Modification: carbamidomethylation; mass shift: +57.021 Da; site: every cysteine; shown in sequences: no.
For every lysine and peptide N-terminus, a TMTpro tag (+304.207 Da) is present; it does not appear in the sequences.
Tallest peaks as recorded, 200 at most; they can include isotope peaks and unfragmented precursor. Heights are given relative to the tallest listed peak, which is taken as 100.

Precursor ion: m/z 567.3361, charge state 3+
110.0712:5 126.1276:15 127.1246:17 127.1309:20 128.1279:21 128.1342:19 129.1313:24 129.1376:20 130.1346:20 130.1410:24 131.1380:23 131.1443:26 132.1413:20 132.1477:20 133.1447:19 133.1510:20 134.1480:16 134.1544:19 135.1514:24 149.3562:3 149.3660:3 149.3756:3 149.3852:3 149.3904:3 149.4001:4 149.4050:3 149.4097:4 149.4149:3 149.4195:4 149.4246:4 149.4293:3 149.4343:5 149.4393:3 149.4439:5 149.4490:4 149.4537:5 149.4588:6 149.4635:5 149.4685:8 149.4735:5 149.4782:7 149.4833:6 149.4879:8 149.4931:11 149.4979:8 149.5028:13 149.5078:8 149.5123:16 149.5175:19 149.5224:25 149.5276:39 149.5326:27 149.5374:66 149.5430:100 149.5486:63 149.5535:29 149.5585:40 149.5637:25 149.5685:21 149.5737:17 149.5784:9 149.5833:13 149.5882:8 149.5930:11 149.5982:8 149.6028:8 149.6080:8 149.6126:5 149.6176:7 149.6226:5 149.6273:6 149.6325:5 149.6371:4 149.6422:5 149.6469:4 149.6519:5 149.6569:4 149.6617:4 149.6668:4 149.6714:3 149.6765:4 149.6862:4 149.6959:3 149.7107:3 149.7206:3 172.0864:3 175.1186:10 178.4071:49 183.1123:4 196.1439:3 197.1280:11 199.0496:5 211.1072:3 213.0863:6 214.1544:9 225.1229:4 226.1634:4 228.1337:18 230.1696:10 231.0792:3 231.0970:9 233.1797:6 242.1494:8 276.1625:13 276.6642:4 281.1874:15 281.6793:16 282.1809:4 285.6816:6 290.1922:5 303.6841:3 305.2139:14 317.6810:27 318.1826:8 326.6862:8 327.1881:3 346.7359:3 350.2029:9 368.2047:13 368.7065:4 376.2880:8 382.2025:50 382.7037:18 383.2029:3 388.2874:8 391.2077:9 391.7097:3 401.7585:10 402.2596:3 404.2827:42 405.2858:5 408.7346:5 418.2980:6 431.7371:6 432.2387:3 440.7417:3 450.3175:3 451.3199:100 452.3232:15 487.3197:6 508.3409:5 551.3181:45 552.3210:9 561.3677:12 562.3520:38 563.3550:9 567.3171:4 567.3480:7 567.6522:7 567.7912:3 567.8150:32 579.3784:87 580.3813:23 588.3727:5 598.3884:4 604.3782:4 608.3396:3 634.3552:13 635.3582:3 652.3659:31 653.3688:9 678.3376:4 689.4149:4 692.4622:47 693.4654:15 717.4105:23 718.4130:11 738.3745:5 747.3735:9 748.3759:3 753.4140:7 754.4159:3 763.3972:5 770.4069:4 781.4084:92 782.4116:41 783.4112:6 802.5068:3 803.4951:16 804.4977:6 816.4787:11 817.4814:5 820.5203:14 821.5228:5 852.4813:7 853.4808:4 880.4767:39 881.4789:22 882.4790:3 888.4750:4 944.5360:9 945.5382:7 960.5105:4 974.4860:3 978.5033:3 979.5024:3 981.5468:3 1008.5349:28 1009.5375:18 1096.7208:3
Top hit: VM(ox)TEVQIQK (confidence 99%)
Modified residues: oxidation on M2
Formula: C62[13C]14H132N14[15N]4O22S
Bonds covered: 8 of 8
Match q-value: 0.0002
Protein's organism: Homo sapiens
Observed mass: 1698.986 Da
Peptide ends: one end was not made by the enzyme
Residues whose order the peaks leave open: none
Explained peaks: y1 at 451.3199 | y1^2 at 226.1634 | y2 at 579.3784 | y2^2 at 290.1922 | y3 at 692.4622 | y3^2 at 346.7359 | y4 at 820.5203 | b1 at 404.2827 | b2 at 551.3181 | b3 at 652.3659 | b4 at 781.4084 | b5 at 880.4767 | b6 at 1008.5349 | y2-18 at 561.3677 | y2-17 at 562.3520 | y2-17^2 at 281.6793 | y4-18 at 802.5068 | y4-17 at 803.4951 | b2-64 at 487.3197 | b3-18 at 634.3552 | b4-64 at 717.4105 | b4-18 at 763.3972 | b5-64 at 816.4787 | b6-64 at 944.5360 | a1 at 376.2880 | a4 at 753.4140 | a5 at 852.4813 | tag ion at 305.2139 | reporter at 126.1276 | reporter at 127.1246 | reporter at 127.1309 | reporter at 128.1279 | reporter at 128.1342 | reporter at 129.1313 | reporter at 129.1376 | reporter at 130.1346 | reporter at 130.1410 | reporter at 131.1380 | reporter at 131.1443 | reporter at 132.1413 | reporter at 132.1477 | reporter at 133.1447 | reporter at 133.1510 | reporter at 134.1480 | reporter at 134.1544 | reporter at 135.1514 | y2-17^2 13C at 282.1809 | b1 13C at 405.2858 | y1 13C at 452.3232 | b2 13C at 552.3210 | y2-17 13C at 563.3550 | y2 13C at 580.3813 | b3-18 13C at 635.3582 | b3 13C at 653.3688 | y3 13C at 693.4654 | b4-64 13C at 718.4130 | a4 13C at 754.4159 | b4 13C at 782.4116 | b4 13C2 at 783.4112 | y4-17 13C at 804.4977 | b5-64 13C at 817.4814 | y4 13C at 821.5228 | a5 13C at 853.4808 | b5 13C at 881.4789 | b5 13C2 at 882.4790 | b6-64 13C at 945.5382 | b6 13C at 1009.5375

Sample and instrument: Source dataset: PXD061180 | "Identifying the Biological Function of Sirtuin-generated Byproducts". The sample was obtained from Homo sapiens. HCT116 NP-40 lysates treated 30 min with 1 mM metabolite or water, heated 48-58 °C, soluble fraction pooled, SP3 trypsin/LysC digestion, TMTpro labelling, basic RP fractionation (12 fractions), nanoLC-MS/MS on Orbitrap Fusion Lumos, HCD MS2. The sample: strain: HCT116; material: cell lysate; extract: soluble fraction after 48-58 °C heat gradient; multiplexed treatments: water control, O-acetyl-ADP-ribose, ADP-ribose, nicotinamide, NAD, AMP (1 mM each). Protease used: trypsin. Measured on Orbitrap Fusion Lumos (HCD).